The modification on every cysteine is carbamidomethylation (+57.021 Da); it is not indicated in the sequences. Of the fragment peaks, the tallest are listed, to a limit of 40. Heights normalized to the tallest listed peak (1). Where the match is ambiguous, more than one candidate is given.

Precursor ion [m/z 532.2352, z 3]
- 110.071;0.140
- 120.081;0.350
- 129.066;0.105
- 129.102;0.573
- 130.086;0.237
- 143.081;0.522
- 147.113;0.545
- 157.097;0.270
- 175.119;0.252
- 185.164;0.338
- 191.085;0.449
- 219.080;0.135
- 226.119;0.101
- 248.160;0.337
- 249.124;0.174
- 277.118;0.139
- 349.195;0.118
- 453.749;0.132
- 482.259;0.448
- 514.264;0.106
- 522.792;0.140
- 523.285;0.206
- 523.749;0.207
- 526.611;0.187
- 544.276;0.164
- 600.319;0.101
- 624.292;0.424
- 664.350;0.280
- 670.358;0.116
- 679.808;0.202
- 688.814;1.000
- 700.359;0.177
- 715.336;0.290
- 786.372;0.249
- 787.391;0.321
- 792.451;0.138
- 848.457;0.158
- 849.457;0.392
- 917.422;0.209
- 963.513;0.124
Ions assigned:
688.814 y11^2
191.085 a2
624.292 y10^2
175.119 y1
679.808 y11-18^2
544.276 y9^2
219.080 b2
Peptide candidates:
1. SMECNLEEARAER, 90%
Modifications: only the fixed ones
Calculated mass: 1593.6875 Da
Matched intensity: 25%
Source protein: Homer protein homolog 3 (Homer3, Q99JP6)
Protein positions: 308-320
Measured neutral mass: 1593.684 Da

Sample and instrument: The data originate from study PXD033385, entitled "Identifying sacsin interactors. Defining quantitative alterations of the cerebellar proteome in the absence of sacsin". Species listed for the study: Homo sapiens and Mus musculus. Sample conditions: strain: C57BL/6; material: cerebellum; genotype: Sacs knockout; extract: whole tissue lysate (8 M urea); method: Orbitrap Exploris 480. Proteins were cut into peptides with trypsin. Fragmentation technique: HCD.